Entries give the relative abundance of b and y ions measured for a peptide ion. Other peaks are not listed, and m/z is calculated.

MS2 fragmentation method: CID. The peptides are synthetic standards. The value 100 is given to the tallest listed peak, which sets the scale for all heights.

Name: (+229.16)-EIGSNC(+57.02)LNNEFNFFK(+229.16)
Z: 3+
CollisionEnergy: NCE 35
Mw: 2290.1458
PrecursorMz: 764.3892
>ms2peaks
359.21 Th, 7 = b1
376.28 Th, 39 = y1
466.27 Th, 4 = y5^2+
472.30 Th, 11 = b2
523.34 Th, 100 = y2
529.32 Th, 4 = b3
530.79 Th, 2 = y6^2+
587.81 Th, 4 = y7^2+
616.35 Th, 20 = b4
644.83 Th, 7 = y8^2+
670.41 Th, 37 = y3
701.37 Th, 4 = y9^2+
730.39 Th, 9 = b5
781.39 Th, 2 = y10^2+
784.46 Th, 43 = y4
890.42 Th, 9 = b6
910.44 Th, 2 = y13^2+
931.52 Th, 33 = y5
1003.51 Th, 17 = b7
1060.57 Th, 4 = y6
1117.55 Th, 11 = b8
1174.61 Th, 2 = y7
1231.59 Th, 4 = b9
1288.65 Th, 2 = y8
1360.64 Th, 7 = b10
END

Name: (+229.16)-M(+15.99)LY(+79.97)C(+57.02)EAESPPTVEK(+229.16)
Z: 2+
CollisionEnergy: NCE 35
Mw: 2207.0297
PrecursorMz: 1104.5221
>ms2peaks
376.28 Th, 21 = y1
377.21 Th, 6 = b1
490.29 Th, 3 = b2
505.32 Th, 12 = y2
558.31 Th, 4 = y8^2+
604.39 Th, 5 = y3
658.35 Th, 1 = y10^2+
705.43 Th, 3 = y4
733.32 Th, 5 = b3
738.37 Th, 1 = y11^2+
802.49 Th, 16 = y5
859.88 Th, 1 = y12^2+
893.35 Th, 3 = b4
899.54 Th, 100 = y6
916.42 Th, 3 = y13^2+
986.57 Th, 44 = y7
1022.39 Th, 12 = b5
1093.43 Th, 3 = b6
1115.61 Th, 8 = y8
1186.65 Th, 11 = y9
1222.47 Th, 27 = b7
1309.50 Th, 15 = b8
1315.69 Th, 3 = y10
1406.56 Th, 2 = b9
1475.72 Th, 6 = y11
1503.61 Th, 1 = b10
1604.66 Th, 1 = b11
1703.73 Th, 2 = b12
1718.75 Th, 3 = y12
1831.84 Th, 4 = y13
1832.77 Th, 7 = b13
END

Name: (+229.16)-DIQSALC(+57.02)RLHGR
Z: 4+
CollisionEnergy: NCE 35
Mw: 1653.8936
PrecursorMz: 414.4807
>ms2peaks
304.50 Th, 7 = y7^3+
319.70 Th, 2 = y5^2+
328.18 Th, 20 = y8^3+
345.20 Th, 9 = b1
357.19 Th, 20 = y9^3+
399.71 Th, 26 = y6^2+
437.58 Th, 4 = y11^3+
456.25 Th, 50 = y7^2+
458.28 Th, 33 = b2
475.26 Th, 33 = b10^3+
491.77 Th, 54 = y8^2+
535.29 Th, 100 = y9^2+
586.34 Th, 11 = b3
587.32 Th, 4 = b8^2+
655.86 Th, 4 = y11^2+
673.37 Th, 4 = b4
744.41 Th, 2 = b5
END

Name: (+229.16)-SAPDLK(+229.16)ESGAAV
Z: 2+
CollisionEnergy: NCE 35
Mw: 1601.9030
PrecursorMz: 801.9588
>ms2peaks
317.20 Th, 14 = b1
388.24 Th, 20 = b2
502.30 Th, 1 = y8^2+
535.83 Th, 11 = b6^2+
600.32 Th, 100 = b4
608.34 Th, 1 = y10^2+
643.86 Th, 1 = y11^2+
643.87 Th, 18 = b8^2+
672.38 Th, 21 = b9^2+
707.90 Th, 85 = b10^2+
713.40 Th, 5 = b5
743.42 Th, 93 = b11^2+
890.51 Th, 6 = y7
1003.60 Th, 63 = y8
1070.66 Th, 3 = b6
1118.63 Th, 2 = y9
1199.70 Th, 2 = b7
1215.68 Th, 41 = y10
1286.74 Th, 11 = b8
END

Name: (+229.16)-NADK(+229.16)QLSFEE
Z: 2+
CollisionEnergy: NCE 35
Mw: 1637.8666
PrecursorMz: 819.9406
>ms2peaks
277.10 Th, 1 = y2
344.21 Th, 4 = b1
415.25 Th, 4 = b2
508.30 Th, 22 = b5^2+
530.28 Th, 52 = b3
564.84 Th, 26 = b6^2+
608.36 Th, 21 = b7^2+
624.29 Th, 2 = y5
648.34 Th, 1 = y9^2+
681.89 Th, 22 = b8^2+
746.41 Th, 100 = b9^2+
752.35 Th, 1 = y6
887.54 Th, 4 = b4
1015.59 Th, 5 = b5
1109.60 Th, 43 = y7
1128.68 Th, 3 = b6
1215.71 Th, 2 = b7
1224.63 Th, 4 = y8
1295.67 Th, 4 = y9
END

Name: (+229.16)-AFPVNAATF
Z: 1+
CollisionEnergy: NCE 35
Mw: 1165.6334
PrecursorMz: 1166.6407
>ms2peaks
448.28 Th, 44 = b2
523.25 Th, 2 = y5
545.33 Th, 5 = b3
644.40 Th, 27 = b4
719.37 Th, 18 = y7
758.44 Th, 47 = b5
829.48 Th, 76 = b6
866.44 Th, 28 = y8
900.51 Th, 100 = b7
1001.56 Th, 94 = b8
END

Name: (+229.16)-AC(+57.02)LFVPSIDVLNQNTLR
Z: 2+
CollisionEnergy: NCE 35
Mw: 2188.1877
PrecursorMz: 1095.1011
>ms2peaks
461.24 Th, 10 = b2
574.32 Th, 19 = b3
631.35 Th, 2 = y5
721.39 Th, 56 = b4
745.40 Th, 3 = y6
820.46 Th, 69 = b5
858.48 Th, 3 = y7
957.55 Th, 27 = y8
1004.54 Th, 1 = b7
1072.57 Th, 8 = y9
1117.63 Th, 2 = b8
1185.66 Th, 2 = y10
1232.65 Th, 12 = b9
1272.69 Th, 3 = y11
1331.72 Th, 2 = b10
1369.74 Th, 100 = y12
1444.81 Th, 3 = b11
1468.81 Th, 15 = y13
1558.85 Th, 2 = b12
1615.88 Th, 12 = y14
1728.96 Th, 2 = y15
1888.99 Th, 4 = y16
END

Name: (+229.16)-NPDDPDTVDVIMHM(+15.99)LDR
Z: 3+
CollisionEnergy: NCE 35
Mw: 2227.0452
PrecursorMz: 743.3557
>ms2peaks
344.21 Th, 17 = b1
403.23 Th, 4 = y3
409.69 Th, 4 = y6^2+
466.23 Th, 8 = y7^2+
515.76 Th, 12 = y8^2+
550.27 Th, 12 = y4
556.29 Th, 17 = b3
573.28 Th, 4 = y9^2+
671.32 Th, 100 = b4
673.33 Th, 25 = y11^2+
687.32 Th, 38 = y5
779.37 Th, 58 = y13^2+
818.36 Th, 38 = y6
836.89 Th, 12 = y14^2+
839.90 Th, 12 = b13^2+
883.40 Th, 25 = b6
931.45 Th, 29 = y7
942.93 Th, 8 = y16^2+
969.96 Th, 8 = b15^2+
984.45 Th, 12 = b7
1027.47 Th, 38 = b16^2+
1030.52 Th, 8 = y8
1083.52 Th, 4 = b8
1145.54 Th, 12 = y9
1198.54 Th, 25 = b9
1297.61 Th, 8 = b10
1410.69 Th, 4 = b11
END